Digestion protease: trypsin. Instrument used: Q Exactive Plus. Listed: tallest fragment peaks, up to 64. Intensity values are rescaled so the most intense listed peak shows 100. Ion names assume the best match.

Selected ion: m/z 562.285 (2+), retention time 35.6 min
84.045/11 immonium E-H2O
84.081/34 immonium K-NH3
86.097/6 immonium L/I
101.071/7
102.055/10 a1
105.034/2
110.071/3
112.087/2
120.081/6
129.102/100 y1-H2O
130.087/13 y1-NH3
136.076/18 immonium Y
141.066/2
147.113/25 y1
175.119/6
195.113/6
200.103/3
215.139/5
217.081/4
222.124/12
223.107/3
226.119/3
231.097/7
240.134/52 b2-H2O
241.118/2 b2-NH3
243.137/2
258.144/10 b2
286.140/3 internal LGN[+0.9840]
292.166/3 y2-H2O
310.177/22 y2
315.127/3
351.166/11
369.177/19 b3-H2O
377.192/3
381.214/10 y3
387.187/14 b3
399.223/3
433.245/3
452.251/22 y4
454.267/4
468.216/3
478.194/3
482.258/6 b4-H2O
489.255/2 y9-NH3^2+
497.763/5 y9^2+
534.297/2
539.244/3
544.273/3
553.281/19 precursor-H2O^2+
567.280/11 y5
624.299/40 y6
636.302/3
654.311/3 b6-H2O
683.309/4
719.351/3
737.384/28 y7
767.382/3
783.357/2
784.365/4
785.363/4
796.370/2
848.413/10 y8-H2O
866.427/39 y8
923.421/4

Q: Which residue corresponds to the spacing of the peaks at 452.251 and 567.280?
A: Gap 115.029: asparagine (N) with deamidation, residue mass 115.027.

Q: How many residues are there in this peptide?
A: 10 residues in total.

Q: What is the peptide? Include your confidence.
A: EKELGN[+0.9840]AAYK, probability 99%

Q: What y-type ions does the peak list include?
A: y1, y2, y3, y4, y5, y6, y7, y8 and y9.

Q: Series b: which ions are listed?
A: b2 and b3.

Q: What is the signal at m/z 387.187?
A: Identity of m/z 387.187: b3 - the first 3 residues (EKE), charge 1+.